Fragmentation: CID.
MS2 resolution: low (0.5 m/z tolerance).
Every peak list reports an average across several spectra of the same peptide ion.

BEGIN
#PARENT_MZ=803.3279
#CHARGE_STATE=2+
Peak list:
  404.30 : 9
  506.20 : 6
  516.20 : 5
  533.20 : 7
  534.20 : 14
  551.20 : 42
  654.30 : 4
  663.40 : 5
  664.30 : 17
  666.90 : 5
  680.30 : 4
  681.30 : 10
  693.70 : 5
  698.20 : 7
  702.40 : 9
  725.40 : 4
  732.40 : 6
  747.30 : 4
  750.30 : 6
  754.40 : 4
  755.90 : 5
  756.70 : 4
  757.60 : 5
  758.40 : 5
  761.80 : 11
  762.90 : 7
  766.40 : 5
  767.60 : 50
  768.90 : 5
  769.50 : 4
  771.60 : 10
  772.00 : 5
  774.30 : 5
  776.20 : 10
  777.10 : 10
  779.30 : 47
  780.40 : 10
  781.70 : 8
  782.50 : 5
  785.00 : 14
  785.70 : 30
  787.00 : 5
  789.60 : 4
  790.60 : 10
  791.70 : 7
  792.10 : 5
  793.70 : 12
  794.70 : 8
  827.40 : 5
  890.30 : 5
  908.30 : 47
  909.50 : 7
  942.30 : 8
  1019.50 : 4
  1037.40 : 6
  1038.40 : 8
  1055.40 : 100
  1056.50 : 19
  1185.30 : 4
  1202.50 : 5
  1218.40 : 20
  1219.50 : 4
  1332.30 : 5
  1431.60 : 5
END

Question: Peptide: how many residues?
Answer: The peptide has 13 residues.

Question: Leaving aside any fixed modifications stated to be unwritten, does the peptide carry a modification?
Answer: Yes. Present: oxidation on M10.

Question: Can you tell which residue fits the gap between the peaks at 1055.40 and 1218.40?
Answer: The difference is 163.00, which corresponds to tyrosine (Y), residue mass 163.06.

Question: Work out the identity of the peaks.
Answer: 1055.40 y8 | 908.30 y7 | 779.30 y6 | 551.20 y4 or b5 | 1218.40 y9 | 1056.50 y8 isotope | 664.30 y5 | 534.20 b5-17 or y4-17 | 681.30 b6-17 | 780.40 y6 isotope | 404.30 y3 | 702.40 y11^2+ | 942.30 b8 | 698.20 b6 | 1202.50 b10 | 666.90 y10^2+ | 827.40 b7 | 890.30 y7-18 | 1431.60 b12 | 1219.50 y9 isotope | 680.30 b6-18

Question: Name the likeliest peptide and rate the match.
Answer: SDANYFEDLM[Oxidation]NDR
Match confidence: secure, 99%